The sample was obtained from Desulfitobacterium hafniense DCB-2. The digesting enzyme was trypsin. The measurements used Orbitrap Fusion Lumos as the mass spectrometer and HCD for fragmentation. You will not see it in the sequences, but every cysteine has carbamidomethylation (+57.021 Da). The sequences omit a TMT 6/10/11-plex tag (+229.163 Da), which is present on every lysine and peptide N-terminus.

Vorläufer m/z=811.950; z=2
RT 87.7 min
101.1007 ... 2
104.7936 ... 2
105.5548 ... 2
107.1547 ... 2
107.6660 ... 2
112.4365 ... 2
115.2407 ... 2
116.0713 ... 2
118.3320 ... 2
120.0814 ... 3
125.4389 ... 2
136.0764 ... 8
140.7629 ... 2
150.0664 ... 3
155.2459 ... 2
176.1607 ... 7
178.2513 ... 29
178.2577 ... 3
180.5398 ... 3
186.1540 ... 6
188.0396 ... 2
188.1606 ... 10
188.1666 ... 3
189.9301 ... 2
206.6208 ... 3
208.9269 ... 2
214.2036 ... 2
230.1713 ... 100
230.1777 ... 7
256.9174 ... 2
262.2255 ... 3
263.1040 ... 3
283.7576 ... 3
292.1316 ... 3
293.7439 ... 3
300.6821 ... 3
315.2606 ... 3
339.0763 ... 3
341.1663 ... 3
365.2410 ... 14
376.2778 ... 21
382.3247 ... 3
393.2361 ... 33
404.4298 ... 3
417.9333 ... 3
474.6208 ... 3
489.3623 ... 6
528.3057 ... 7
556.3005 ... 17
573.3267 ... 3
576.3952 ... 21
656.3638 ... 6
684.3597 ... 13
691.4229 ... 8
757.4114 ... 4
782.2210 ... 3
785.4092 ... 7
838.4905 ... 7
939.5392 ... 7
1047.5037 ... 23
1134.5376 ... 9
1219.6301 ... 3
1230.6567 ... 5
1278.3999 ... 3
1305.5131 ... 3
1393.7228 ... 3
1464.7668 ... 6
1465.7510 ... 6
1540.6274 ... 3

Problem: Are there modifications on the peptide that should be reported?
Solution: Negative.

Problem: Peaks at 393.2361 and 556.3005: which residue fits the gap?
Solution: A difference of 163.0644 is observed; it matches tyrosine (Y), residue mass 163.0633.

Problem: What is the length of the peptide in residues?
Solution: A total of 9 residues.

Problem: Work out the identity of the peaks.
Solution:
376.2778: y(1)
489.3623: y(2)
576.3952: y(3)
691.4229: y(4)
838.4905: y(5)
939.5392: y(6)
1230.6567: y(8)
393.2361: b(1)
556.3005: b(2)
684.3597: b(3)
785.4092: b(4)
1047.5037: b(6)
1134.5376: b(7)
365.2410: a(1)
528.3057: a(2)
656.3638: a(3)
757.4114: a(4)
263.1040: FD internal
292.1316: YQ internal
120.0814: imm F
136.0764: imm Y
230.1713: intact tag

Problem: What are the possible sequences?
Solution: YYQTFDSIK - 99%